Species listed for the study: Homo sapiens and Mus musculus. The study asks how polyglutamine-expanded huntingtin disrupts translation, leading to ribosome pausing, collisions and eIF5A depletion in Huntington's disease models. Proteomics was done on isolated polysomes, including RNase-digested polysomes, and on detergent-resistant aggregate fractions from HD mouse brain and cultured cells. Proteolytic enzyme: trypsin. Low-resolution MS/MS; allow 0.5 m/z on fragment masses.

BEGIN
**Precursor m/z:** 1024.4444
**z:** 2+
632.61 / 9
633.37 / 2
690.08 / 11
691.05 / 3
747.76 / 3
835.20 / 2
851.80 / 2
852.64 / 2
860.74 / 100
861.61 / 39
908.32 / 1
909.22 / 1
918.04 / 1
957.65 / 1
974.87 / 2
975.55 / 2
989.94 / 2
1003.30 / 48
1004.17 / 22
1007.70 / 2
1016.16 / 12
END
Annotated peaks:
632.61 → y9^2
690.08 → y10^2 +D
747.76 → y11^2 +D
860.74 → y13^2 +PE
Matches:
#1 (carb)-AVDPEDDFQREMSFYR	40%
Observed mass: 2046.874 Da